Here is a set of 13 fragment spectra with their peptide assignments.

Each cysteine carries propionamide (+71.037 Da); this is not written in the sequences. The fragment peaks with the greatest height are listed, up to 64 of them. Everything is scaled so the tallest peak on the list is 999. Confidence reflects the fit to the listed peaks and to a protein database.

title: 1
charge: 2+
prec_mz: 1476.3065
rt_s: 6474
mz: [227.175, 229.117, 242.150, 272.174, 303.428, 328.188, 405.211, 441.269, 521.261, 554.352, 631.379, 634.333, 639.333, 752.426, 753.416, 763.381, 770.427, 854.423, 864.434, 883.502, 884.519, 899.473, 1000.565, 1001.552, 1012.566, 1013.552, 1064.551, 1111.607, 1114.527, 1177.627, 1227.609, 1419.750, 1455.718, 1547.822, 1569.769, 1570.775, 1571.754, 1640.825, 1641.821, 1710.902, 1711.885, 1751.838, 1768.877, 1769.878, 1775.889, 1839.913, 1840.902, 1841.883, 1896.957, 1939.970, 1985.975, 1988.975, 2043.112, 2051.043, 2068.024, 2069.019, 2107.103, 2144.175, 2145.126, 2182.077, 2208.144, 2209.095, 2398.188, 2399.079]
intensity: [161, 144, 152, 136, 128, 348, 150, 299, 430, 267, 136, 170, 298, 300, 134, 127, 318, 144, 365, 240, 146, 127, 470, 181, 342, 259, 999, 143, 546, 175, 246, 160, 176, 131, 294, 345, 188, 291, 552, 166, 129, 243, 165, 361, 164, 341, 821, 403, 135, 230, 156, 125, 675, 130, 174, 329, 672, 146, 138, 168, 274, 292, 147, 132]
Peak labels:
m/z 854.423: y7
m/z 1064.551: y9 +PI
m/z 1177.627: y10 +L
m/z 1419.750: y12 +EL
m/z 1547.822: y13 +Q
m/z 1710.902: y14 +Y
m/z 1839.913: y15 +E
m/z 1896.957: y16 +G
m/z 2107.103: y18 +PL
m/z 2208.144: y19 +T
m/z 227.175: b2 +LI
m/z 631.379: b5 +LQY
m/z 405.211: LQY internal
Shortlist:
1) LILQYLTPLGEYQELLPIFM(ox)QLGSR [0.99]
PTMs: oxidation on M20
Mass error: +3.6 ppm
Bond coverage: 12 of 24
Protein's organism: Homo sapiens

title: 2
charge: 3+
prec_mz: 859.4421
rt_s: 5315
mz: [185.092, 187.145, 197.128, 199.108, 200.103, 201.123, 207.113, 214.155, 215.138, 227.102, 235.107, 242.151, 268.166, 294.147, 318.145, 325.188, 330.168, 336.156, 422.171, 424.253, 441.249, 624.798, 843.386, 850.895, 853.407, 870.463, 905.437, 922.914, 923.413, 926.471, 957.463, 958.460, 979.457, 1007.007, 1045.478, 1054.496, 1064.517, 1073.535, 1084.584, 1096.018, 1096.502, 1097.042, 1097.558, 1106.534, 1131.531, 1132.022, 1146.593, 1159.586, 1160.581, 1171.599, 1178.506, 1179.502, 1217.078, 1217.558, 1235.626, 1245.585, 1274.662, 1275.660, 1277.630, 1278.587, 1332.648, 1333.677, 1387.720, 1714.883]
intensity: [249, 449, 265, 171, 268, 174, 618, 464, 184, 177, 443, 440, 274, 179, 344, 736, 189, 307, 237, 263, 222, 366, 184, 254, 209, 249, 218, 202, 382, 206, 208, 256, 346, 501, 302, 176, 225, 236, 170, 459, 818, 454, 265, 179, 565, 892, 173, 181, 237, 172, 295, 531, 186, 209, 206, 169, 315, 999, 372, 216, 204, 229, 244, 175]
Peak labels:
m/z 441.249: y3 +FFK
m/z 1160.581: y9
m/z 1274.662: y10 +N
m/z 1387.720: y11 +L
m/z 1714.883: y14 +PMV
m/z 1007.007: y17 2+ +PSN
m/z 1064.517: y18 2+ +D
m/z 1171.599: y20 2+ +TI
m/z 235.107: b2 +AY
m/z 336.156: b3 +T
m/z 926.471: b17 2+
m/z 318.145: b3-H2O
m/z 207.113: a2
Shortlist:
1) AYTIDPSNPMVLNHLANHFFFK [0.90]
PTMs: none
Mass error: +14.1 ppm
Bond coverage: 10 of 21
Protein's organism: Homo sapiens

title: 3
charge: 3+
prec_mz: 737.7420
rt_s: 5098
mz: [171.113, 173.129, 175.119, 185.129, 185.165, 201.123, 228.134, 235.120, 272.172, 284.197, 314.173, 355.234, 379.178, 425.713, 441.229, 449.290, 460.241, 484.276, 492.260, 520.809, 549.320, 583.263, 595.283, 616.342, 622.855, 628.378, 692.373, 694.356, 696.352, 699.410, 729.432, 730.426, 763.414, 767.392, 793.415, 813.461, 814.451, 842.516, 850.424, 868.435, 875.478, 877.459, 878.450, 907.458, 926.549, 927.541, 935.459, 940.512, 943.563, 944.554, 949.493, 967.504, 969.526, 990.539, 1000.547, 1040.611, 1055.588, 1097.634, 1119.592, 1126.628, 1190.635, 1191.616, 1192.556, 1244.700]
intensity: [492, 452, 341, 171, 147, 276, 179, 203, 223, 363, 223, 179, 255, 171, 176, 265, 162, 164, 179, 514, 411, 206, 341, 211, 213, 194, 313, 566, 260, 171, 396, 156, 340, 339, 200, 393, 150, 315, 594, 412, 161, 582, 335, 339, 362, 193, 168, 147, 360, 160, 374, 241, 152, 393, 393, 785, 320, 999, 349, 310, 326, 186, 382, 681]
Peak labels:
m/z 460.241: y4
m/z 616.342: y5 +R
m/z 729.432: y6 +L
m/z 842.516: y7 +L
m/z 943.563: y8 +T
m/z 1040.611: y9 +P
m/z 520.809: y9 2+
m/z 1097.634: y10 +G
m/z 549.320: y10 2+
m/z 1244.700: y11 +F
m/z 622.855: y11 2+
m/z 583.263: b5
m/z 696.352: b6 +L
m/z 767.392: b7 +A
m/z 868.435: b8 +T
m/z 967.504: b9 +V
m/z 850.424: b8-H2O
m/z 425.713: b8-H2O 2+
m/z 949.493: b9-H2O
m/z 173.129: SL-CO internal
m/z 185.129: LA internal
m/z 201.123: SL internal
m/z 228.134: NL internal
Shortlist:
1) MSLHNLATVFGPTLLRPSEK [0.99]
PTMs: none
Mass error: +7.2 ppm
Bond coverage: 12 of 19
Protein's organism: Homo sapiens

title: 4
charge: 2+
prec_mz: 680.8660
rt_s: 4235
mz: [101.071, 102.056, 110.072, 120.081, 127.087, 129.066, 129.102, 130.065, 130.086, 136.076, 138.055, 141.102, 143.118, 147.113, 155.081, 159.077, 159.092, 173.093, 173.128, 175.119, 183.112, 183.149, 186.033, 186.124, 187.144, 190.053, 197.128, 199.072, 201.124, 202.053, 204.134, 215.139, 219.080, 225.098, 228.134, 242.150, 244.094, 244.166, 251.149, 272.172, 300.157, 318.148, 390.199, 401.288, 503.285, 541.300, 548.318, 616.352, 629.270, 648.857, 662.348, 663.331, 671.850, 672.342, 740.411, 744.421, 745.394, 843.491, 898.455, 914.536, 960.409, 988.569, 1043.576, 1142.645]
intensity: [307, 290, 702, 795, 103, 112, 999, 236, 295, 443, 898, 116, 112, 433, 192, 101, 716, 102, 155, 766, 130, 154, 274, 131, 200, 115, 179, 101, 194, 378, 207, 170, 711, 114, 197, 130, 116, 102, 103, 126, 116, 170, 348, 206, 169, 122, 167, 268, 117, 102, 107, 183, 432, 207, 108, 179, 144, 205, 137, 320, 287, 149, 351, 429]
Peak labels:
m/z 147.113: y1 +K
m/z 204.134: y2 +G
m/z 390.199: y4 +AD
m/z 503.285: y5 +I
m/z 744.421: y7 +QL
m/z 843.491: y8 +V
m/z 914.536: y9 +A
m/z 1043.576: y10 +E
m/z 1142.645: y11 +V
m/z 219.080: b2 +AM(ox)
m/z 318.148: b3 +V
m/z 129.102: y1-H2O
m/z 130.086: y1-NH3
m/z 186.124: y2-H2O
m/z 155.081: b2-CH4SO
m/z 671.850: prec-H2O 2+
m/z 672.342: prec-NH3 2+
m/z 244.094: ADG internal
m/z 300.157: VEA internal
m/z 101.071: immonium Q
m/z 102.056: immonium E
Shortlist:
1) AM(ox)VEAVQLIADGK [0.99]
PTMs: oxidation on M2
Mass error: +7.8 ppm
Bond coverage: 9 of 12
Protein's organism: Homo sapiens

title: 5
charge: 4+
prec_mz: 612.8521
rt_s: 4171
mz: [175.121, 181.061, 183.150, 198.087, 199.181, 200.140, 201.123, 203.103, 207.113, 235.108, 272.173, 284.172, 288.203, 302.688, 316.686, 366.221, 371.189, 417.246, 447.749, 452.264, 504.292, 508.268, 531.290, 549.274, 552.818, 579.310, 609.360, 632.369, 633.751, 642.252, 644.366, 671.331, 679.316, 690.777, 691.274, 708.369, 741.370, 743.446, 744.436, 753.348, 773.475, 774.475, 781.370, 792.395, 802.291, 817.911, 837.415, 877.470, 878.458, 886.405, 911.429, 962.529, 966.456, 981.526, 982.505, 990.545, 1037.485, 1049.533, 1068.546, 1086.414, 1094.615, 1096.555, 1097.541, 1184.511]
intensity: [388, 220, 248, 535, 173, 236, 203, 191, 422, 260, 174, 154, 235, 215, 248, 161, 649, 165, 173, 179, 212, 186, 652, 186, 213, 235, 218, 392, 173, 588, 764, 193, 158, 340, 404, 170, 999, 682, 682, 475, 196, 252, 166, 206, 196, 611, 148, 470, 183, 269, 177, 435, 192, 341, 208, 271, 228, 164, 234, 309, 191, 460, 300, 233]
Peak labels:
m/z 284.172: y2 +HK
m/z 981.526: y8
m/z 1094.615: y9 +L
m/z 632.369: b5
m/z 316.686: b5 2+
m/z 366.221: b6 2+ +V
m/z 447.749: b7 2+ +Y
m/z 504.292: b8 2+ +L
m/z 552.818: b9 2+ +P
m/z 609.360: b10 2+ +I
m/z 452.264: b11 3+ +H
m/z 877.470: b7-NH3
m/z 990.545: b8-NH3
Shortlist:
1) LQRPHVYLPIHLYGQLVHHK [0.90]
PTMs: none
Mass error: +3.7 ppm
Bond coverage: 9 of 19
Protein's organism: Homo sapiens

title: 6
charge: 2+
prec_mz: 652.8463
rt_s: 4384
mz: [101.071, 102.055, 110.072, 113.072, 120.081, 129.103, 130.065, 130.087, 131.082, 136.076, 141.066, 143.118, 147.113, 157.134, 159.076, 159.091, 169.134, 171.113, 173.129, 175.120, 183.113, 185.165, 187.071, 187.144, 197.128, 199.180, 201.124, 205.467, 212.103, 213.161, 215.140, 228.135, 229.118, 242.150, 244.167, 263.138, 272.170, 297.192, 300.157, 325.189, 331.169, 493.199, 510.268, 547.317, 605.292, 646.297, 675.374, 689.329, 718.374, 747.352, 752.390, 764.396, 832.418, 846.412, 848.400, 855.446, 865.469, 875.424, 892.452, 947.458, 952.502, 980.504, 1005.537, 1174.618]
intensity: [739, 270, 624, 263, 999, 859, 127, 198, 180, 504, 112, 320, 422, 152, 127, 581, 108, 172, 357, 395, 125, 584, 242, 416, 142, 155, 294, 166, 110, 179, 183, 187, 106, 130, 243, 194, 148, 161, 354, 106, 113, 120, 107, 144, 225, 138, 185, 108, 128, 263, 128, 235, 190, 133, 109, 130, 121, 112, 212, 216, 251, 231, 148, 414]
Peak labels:
m/z 147.113: y1 +K
m/z 764.396: y7
m/z 892.452: y8 +Q
m/z 1005.537: y9 +L
m/z 187.071: b2 +DA
m/z 300.157: b3 +L
m/z 129.103: y1-H2O
m/z 130.087: y1-NH3
m/z 875.424: y8-NH3
m/z 159.076: a2
m/z 101.071: immonium Q
m/z 102.055: immonium E
m/z 120.081: immonium F
Shortlist:
1) DALLQAQAAFEK [0.90]
PTMs: none
Mass error: +0.6 ppm
Bond coverage: 5 of 11
Protein's organism: Homo sapiens

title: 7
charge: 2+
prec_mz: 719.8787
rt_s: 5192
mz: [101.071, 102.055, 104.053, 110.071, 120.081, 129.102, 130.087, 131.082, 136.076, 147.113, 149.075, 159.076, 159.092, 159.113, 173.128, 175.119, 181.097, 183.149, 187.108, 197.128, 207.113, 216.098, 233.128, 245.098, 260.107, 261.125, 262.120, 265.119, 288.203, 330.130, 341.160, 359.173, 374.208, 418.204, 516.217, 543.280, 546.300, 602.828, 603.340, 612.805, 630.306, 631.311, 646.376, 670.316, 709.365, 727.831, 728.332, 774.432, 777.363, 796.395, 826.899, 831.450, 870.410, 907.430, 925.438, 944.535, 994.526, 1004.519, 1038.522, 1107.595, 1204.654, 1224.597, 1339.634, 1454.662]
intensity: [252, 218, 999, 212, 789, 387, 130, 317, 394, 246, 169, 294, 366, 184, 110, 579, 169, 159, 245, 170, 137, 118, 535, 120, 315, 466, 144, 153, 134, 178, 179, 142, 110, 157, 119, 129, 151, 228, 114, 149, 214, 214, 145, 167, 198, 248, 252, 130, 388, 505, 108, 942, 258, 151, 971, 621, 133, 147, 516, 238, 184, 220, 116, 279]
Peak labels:
m/z 175.119: y1 +R
m/z 288.203: y2 +L
m/z 646.376: y5 +MIN
m/z 774.432: y6 +Q
m/z 831.450: y7 +G
m/z 944.535: y8 +L
m/z 1107.595: y9 +Y
m/z 1204.654: y10 +P
m/z 602.828: y10 2+
m/z 207.113: a2
m/z 359.173: MIN internal
m/z 374.208: PYL internal
m/z 101.071: immonium Q
m/z 104.053: immonium M
m/z 120.081: immonium F
m/z 136.076: immonium Y
Shortlist:
1) FSPYLGQMINLR [0.99]
PTMs: none
Mass error: -0.7 ppm
Bond coverage: 8 of 11
Protein's organism: Homo sapiens

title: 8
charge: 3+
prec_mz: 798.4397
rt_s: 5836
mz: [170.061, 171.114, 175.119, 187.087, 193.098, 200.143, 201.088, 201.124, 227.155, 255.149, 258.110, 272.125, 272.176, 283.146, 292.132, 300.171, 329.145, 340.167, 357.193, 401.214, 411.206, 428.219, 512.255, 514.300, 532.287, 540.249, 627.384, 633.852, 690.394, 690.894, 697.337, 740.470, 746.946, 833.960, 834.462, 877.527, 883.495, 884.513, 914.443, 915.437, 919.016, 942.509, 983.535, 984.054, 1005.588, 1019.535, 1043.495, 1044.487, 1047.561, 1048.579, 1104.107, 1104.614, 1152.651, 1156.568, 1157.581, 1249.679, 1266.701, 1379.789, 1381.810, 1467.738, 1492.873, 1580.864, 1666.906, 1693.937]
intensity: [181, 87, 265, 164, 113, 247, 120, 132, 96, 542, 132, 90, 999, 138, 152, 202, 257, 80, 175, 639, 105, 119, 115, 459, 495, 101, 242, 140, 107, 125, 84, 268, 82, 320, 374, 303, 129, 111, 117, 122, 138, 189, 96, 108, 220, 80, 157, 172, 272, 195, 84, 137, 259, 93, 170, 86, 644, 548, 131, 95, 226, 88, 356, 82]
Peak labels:
m/z 175.119: y1 +R
m/z 401.214: y3 +PE
m/z 514.300: y4 +L
m/z 627.384: y5 +I
m/z 740.470: y6 +L
m/z 877.527: y7 +H
m/z 1005.588: y8 +Q
m/z 1152.651: y9 +F
m/z 1266.701: y10 +N
m/z 633.852: y10 2+
m/z 1379.789: y11 +I
m/z 690.394: y11 2+
m/z 1492.873: y12 +I
m/z 746.946: y12 2+
m/z 1666.906: y13 +C
m/z 833.960: y13 2+
m/z 883.495: y14 2+ +V
m/z 919.016: y15 2+ +A
m/z 983.535: y16 2+ +E
m/z 1047.561: y18 2+ +GA
m/z 1104.107: y19 2+ +L
m/z 300.171: b2 +WL
m/z 357.193: b3 +G
m/z 1249.679: y10-NH3
m/z 272.176: a2
m/z 171.114: LG internal
m/z 201.088: AE internal
m/z 258.110: GAE internal
m/z 272.125: AEA internal
m/z 329.145: GAEA internal
m/z 690.894: y11 2+ isotope
m/z 834.462: y13 2+ isotope
m/z 1104.614: y19 2+ isotope
Shortlist:
1) WLGAEAVCIINFQHLILPER [0.90]
PTMs: only the fixed ones
Mass error: +10.3 ppm
Bond coverage: 18 of 19
Protein's organism: Homo sapiens

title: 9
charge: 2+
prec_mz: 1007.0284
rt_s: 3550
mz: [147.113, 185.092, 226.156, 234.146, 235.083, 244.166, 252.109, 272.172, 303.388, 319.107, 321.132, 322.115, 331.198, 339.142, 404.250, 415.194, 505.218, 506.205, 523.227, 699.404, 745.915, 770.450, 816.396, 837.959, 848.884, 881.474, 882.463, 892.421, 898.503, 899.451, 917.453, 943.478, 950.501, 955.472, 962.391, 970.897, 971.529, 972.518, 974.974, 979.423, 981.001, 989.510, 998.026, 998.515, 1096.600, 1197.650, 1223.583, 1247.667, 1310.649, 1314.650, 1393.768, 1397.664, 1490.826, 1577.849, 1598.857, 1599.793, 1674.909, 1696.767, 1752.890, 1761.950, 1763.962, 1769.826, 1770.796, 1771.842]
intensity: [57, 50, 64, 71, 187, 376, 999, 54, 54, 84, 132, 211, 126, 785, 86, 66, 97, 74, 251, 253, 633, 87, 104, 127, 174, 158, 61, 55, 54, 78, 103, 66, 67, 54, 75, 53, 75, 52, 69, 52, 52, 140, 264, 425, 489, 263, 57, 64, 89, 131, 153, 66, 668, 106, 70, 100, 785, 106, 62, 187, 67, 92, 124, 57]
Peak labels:
m/z 147.113: y1 +K
m/z 244.166: y2 +P
m/z 331.198: y3 +S
m/z 699.404: y7
m/z 770.450: y8 +A
m/z 898.503: y10 +GA
m/z 1096.600: y12 +PT
m/z 1197.650: y13 +T
m/z 1393.768: y15 +PV
m/z 1490.826: y16 +P
m/z 745.915: y16 2+
m/z 1577.849: y17 +S
m/z 1674.909: y18 +P
m/z 837.959: y18 2+
m/z 1761.950: y19 +S
m/z 881.474: y19 2+
m/z 252.109: b2 +NH
m/z 339.142: b3 +S
m/z 523.227: b5 +PS
m/z 816.396: b8 +PPV
m/z 917.453: b9 +T
m/z 1314.650: b14
m/z 226.156: y2-H2O
m/z 235.083: b2-NH3
m/z 321.132: b3-H2O
m/z 322.115: b3-NH3
m/z 505.218: b5-H2O
m/z 506.205: b5-NH3
m/z 998.026: prec-H2O 2+
m/z 998.515: prec-NH3 2+
m/z 185.092: SP internal
Shortlist:
1) NHSPSPPVTPTGAAPSLASPK [0.99]
PTMs: none
Mass error: +4.7 ppm
Bond coverage: 13 of 20
Protein's organism: Homo sapiens

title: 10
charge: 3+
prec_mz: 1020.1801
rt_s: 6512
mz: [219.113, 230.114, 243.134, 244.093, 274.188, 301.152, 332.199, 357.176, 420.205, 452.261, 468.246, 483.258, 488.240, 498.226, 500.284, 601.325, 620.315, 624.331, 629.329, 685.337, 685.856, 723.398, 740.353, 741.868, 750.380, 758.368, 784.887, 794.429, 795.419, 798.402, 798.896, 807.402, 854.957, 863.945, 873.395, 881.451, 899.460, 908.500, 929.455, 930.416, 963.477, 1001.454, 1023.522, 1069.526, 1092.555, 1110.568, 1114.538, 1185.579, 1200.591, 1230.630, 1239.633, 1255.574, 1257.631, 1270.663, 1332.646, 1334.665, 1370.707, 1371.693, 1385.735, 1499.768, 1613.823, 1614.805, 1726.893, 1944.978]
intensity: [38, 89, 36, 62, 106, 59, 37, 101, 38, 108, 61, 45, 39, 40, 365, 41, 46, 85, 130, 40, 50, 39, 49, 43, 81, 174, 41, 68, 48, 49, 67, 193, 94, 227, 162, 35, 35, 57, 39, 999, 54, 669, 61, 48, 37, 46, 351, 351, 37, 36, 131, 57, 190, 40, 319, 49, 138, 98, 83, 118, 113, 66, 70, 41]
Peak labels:
m/z 274.188: y2 +VR
m/z 500.284: y4 +PE
m/z 629.329: y5 +E
m/z 758.368: y6 +E
m/z 873.395: y7 +D
m/z 930.416: y8 +G
m/z 1001.454: y9 +A
m/z 1114.538: y10 +L
m/z 1185.579: y11 +A
m/z 1332.646: y12 +F
m/z 230.114: b2 +TQ
m/z 301.152: b3 +A
m/z 795.419: b7
m/z 908.500: b8 +I
m/z 1023.522: b9 +D
m/z 1110.568: b10 +S
m/z 1257.631: b11 +F
m/z 1370.707: b12 +I
m/z 685.856: b12 2+
m/z 1499.768: b13 +E
m/z 750.380: b13 2+
m/z 1613.823: b14 +N
m/z 807.402: b14 2+
m/z 1726.893: b15 +L
m/z 863.945: b15 2+
m/z 1944.978: b17 +FA
m/z 483.258: y4-NH3
m/z 740.353: y6-H2O
m/z 1092.555: b10-H2O
m/z 1239.633: b11-H2O
m/z 620.315: b11-H2O 2+
m/z 741.868: b13-NH3 2+
m/z 798.402: b14-H2O 2+
m/z 798.896: b14-NH3 2+
m/z 854.957: b15-H2O 2+
m/z 219.113: FA internal
m/z 243.134: IE internal
m/z 244.093: EN internal
m/z 332.199: LFA internal
m/z 357.176: IEN internal
Shortlist:
1) TQALMLHIDSFIENLFALAGDEEPEVR [0.99]
PTMs: none
Mass error: +2.2 ppm
Bond coverage: 20 of 26
Protein's organism: Homo sapiens

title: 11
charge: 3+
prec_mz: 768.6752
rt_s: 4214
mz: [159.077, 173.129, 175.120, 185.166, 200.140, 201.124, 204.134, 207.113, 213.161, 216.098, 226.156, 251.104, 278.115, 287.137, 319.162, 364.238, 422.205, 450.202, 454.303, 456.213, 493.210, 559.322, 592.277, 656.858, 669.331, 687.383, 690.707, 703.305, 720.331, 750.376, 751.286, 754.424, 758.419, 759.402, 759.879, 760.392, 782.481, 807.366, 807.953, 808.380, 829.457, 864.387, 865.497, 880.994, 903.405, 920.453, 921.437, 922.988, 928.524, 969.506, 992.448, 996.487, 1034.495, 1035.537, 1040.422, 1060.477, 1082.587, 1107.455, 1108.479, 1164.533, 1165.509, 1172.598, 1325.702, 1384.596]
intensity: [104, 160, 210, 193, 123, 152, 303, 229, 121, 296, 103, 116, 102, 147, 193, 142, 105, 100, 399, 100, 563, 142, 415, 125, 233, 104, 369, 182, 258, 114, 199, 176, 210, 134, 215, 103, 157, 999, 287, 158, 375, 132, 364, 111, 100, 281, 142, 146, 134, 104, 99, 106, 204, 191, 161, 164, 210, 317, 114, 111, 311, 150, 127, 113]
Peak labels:
m/z 204.134: y2 +GK
m/z 319.162: y3 +D
m/z 493.210: y4 +C
m/z 592.277: y5 +V
m/z 720.331: y6 +Q
m/z 807.366: y7 +S
m/z 920.453: y8 +L
m/z 1034.495: y9 +N
m/z 159.077: b2 +TG
m/z 216.098: b3 +G
m/z 287.137: b4 +A
m/z 450.202: b5 +Y
m/z 751.286: b8 +GED
m/z 864.387: b9 +L
m/z 992.448: b11 +GA
m/z 1107.455: b12 +D
m/z 703.305: y6-NH3
m/z 422.205: a5
Shortlist:
1) TGGAYGEDLGADYNLSQVCDGK [0.99]
PTMs: only the fixed ones
Mass error: +1.1 ppm
Bond coverage: 16 of 21
Protein's organism: Homo sapiens

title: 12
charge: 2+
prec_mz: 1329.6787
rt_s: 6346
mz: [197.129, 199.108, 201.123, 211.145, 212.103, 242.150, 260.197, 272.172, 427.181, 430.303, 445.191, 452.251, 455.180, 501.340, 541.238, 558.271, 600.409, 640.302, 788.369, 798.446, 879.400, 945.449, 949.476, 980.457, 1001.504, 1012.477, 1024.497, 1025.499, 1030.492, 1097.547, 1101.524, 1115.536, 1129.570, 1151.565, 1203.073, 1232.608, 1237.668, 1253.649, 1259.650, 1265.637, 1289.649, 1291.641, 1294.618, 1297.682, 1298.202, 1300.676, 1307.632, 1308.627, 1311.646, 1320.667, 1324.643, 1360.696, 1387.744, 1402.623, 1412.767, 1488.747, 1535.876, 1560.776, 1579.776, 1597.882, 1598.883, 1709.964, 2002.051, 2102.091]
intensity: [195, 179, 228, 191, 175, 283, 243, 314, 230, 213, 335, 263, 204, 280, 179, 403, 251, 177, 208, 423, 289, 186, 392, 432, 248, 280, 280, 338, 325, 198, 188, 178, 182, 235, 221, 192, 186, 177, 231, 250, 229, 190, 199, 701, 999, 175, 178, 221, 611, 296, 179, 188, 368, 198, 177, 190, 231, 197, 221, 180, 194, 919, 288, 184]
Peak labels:
m/z 260.197: y2 +LK
m/z 430.303: y4 +AV
m/z 501.340: y5 +A
m/z 600.409: y6 +V
m/z 1535.876: y15
m/z 2002.051: y19
m/z 445.191: b4
m/z 558.271: b5 +I
m/z 980.457: b18 2+
m/z 427.181: b4-H2O
m/z 541.238: b5-NH3
m/z 1297.682: prec-CH4SO 2+
m/z 1320.667: prec-H2O 2+
m/z 242.150: VAA internal
Shortlist:
1) NAMQIVGFM(ox)DHEAESVLAVVAAVLK [0.90]
PTMs: oxidation on M9
Mass error: -4.8 ppm
Bond coverage: 9 of 24
Protein's organism: Homo sapiens

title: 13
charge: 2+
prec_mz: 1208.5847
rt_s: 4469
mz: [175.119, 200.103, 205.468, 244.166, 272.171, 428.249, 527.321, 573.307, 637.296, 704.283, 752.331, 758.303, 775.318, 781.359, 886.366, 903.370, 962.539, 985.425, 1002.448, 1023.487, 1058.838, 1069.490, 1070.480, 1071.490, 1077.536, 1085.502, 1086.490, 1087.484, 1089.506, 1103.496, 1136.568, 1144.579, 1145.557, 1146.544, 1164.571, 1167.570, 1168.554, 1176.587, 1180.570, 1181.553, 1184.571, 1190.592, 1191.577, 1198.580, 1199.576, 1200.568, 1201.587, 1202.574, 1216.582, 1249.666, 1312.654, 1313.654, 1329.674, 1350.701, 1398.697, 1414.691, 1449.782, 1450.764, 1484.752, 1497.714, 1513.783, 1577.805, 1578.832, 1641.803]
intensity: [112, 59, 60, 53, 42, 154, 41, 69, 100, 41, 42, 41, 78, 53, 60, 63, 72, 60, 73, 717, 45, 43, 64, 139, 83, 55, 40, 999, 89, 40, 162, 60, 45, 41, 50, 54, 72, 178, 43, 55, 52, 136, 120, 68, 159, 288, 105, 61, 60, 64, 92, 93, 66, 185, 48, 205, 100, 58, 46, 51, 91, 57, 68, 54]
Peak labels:
m/z 175.119: y1 +R
m/z 637.296: y5
m/z 752.331: y6 +D
m/z 1087.484: y9 +PTH
m/z 1200.568: y10 +I
m/z 1313.654: y11 +L
m/z 1414.691: y12 +T
m/z 1513.783: y13 +V
m/z 200.103: b2 +AQ
m/z 775.318: b7
m/z 903.370: b8 +Q
m/z 1002.448: b9 +V
m/z 1103.496: b10 +T
m/z 1216.582: b11 +L
m/z 1329.674: b12 +I
m/z 1023.487: y9-CH4SO
m/z 1136.568: y10-CH4SO
m/z 1350.701: y12-CH4SO
m/z 758.303: b7-NH3
m/z 985.425: b9-NH3
m/z 1198.580: b11-H2O
m/z 1312.654: b12-NH3
m/z 1199.576: prec-H2O 2+
Shortlist:
1) AQWGSNMQVTLIPTHDSEVM(ox)R [0.90]
PTMs: oxidation on M20
Mass error: +9.8 ppm
Bond coverage: 10 of 20
Protein's organism: Homo sapiens

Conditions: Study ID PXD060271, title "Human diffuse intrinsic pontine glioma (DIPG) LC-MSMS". Source organism: Homo sapiens. The peptides come from proteins digested with trypsin. Run on Q Exactive HF, fragmented with HCD.